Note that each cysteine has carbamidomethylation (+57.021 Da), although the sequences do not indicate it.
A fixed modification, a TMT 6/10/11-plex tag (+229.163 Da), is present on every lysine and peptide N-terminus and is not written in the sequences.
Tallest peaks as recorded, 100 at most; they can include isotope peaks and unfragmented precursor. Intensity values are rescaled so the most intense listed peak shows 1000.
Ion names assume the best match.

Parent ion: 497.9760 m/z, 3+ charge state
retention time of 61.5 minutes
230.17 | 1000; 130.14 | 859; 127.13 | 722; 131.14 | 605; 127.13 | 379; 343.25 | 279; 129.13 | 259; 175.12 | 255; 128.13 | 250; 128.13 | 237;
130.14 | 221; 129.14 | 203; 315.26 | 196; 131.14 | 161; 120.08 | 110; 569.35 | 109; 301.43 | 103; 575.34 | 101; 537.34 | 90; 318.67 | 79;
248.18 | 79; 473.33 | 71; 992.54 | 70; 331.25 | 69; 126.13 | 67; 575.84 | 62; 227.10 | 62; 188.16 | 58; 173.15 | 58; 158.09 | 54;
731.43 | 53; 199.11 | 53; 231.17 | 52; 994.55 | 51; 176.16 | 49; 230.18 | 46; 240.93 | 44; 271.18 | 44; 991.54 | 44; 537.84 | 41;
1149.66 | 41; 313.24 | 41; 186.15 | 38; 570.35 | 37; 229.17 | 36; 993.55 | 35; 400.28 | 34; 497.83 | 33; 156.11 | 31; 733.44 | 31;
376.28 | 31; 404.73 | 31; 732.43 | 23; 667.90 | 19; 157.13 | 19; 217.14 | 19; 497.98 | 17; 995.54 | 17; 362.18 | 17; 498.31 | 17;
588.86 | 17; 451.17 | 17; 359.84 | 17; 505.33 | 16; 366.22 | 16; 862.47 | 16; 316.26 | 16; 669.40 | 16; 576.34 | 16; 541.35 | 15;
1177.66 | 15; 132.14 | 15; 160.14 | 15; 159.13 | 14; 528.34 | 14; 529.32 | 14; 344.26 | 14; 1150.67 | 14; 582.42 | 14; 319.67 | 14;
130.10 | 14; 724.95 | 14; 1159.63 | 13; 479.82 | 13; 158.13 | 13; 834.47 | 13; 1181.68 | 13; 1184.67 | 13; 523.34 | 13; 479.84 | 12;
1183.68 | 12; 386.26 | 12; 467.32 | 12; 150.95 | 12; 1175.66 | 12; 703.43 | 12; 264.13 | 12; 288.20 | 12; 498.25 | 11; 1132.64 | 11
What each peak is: 175.12 y(1) +R, 288.20 y(2) +L, 1149.66 y(7), 575.34 y(7)²⁺, 343.25 b(1) +L, 569.35 b(3) +PE, 537.34 b(5)²⁺ +FK, 158.09 y(1)-NH3, 271.18 y(2)-NH3, 1132.64 y(7)-NH3, 528.34 b(5)-H2O²⁺, 315.26 a(1), 541.35 a(3), 497.98 p³⁺, 731.43 internal PEFK, 862.47 internal PEFKM, 120.08 imm. F, 230.17 intact tag, 126.13 reporter ion, 127.13 reporter ion, 127.13 reporter ion, 128.13 reporter ion, 128.13 reporter ion, 129.13 reporter ion, 129.14 reporter ion, 130.14 reporter ion, 130.14 reporter ion, 131.14 reporter ion, 131.14 reporter ion, 132.14 reporter ion iso1, 231.17 intact tag iso1, 316.26 a(1) iso1, 344.26 b(1) iso1, 498.31 p³⁺ iso1, 537.84 b(5)²⁺ iso1, 570.35 b(3) iso1, 575.84 y(7)²⁺ iso1, 576.34 y(7)²⁺ iso2, 732.43 internal PEFK iso1, 1150.67 y(7) iso1
Shortlist:
* LPEFKMLR, probability 0.98
Modified residues: only the fixed ones; Elemental formula: C64[13C]8H120N14[15N]2O15S; Theoretical neutral mass: 1490.9049 Da; Matched intensity: 79%; Cleavages seen: 5 of 7; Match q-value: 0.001; From protein: Unconventional myosin-Va (Myo5a, Q99104); Order not fixed by the main ion series: P2-E3, F4-K5

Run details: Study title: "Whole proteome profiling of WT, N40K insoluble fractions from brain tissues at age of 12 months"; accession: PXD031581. The sample was taken from Mus musculus. Recorded for this sample: run type: fraction series; material: hippocampus; time: 12 months of age; extract: RIPA-insoluble fraction (8 M urea, 2% SDS); tmt mix: wild type and N40K transgenic; fraction: 36. Enzymatic digestion was performed using trypsin. Spectra from Q Exactive HF, fragmentation method HCD.